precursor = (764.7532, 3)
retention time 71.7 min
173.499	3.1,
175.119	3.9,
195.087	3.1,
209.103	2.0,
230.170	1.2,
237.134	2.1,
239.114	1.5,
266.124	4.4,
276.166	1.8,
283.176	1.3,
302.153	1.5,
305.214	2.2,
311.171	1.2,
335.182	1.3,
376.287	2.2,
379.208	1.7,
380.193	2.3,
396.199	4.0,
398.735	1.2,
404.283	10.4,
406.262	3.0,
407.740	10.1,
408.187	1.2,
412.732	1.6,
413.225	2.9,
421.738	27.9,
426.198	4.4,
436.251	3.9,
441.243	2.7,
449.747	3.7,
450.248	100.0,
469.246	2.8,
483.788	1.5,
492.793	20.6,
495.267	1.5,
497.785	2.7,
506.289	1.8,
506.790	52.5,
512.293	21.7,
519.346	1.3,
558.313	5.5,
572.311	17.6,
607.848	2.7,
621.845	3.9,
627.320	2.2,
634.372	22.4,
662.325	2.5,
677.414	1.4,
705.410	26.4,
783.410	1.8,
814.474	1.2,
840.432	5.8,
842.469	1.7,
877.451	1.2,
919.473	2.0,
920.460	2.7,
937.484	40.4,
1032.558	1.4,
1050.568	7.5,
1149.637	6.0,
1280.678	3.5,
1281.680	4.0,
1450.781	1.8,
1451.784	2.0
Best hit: [TMTpro]-TIDAHGLMVLPGGVDVHTR (prob. 99%)
PTMs: a TMTpro tag on the N-terminus
Formula: C94[13C]7H167N27[15N]2O29S
Precursor mass error: -0.1 ppm
Explained intensity: 84%
Bonds covered: 17 of 18
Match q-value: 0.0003
Protein: Dihydropyrimidinase-related protein 4 (Dpysl4, Q62951)
Measured neutral mass: 2291.238 Da
Residues the ladder does not order: G13-V14
Peak annotations: {"175.119": "y1", "195.087": "internal HG", "209.103": "internal AH", "237.134": "internal VH", "239.114": "internal HT", "266.124": "internal AHG", "276.166": "y2", "302.153": "internal GLM", "305.214": "cleaved tag", "311.171": "internal PGGV", "379.208": "internal AHGL", "396.199": "y3-NH3", "406.262": "b1", "412.732": "b5-H2O^2+", "413.225": "y3", "421.738": "b5^2+", "426.198": "internal PGGVD", "441.243": "b6-H2O^2+", "450.248": "b6^2+", "469.246": "y9^2+", "495.267": "y4-NH3", "497.785": "b7-H2O^2+", "506.790": "b7^2+", "512.293": "y4", "519.346": "b2", "572.311": "b8^2+", "621.845": "b9^2+", "627.320": "y5", "634.372": "b3", "677.414": "a4", "705.410": "b4", "783.410": "y7", "814.474": "a5", "840.432": "y8", "842.469": "b5", "919.473": "y9-H2O", "920.460": "y9-NH3", "937.484": "y9", "1032.558": "y10-H2O", "1050.568": "y10", "1149.637": "y11", "1280.678": "y12", "1281.680": "y12 M+1", "1450.781": "y14", "1451.784": "y14 M+1"}

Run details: The sample originates from Rattus norvegicus. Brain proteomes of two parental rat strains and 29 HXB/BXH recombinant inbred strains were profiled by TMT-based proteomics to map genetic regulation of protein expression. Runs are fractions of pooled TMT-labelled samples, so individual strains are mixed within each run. Sample details: material: whole brain. Proteolysis: trypsin. Mass spectrometer Orbitrap Fusion, fragmentation HCD.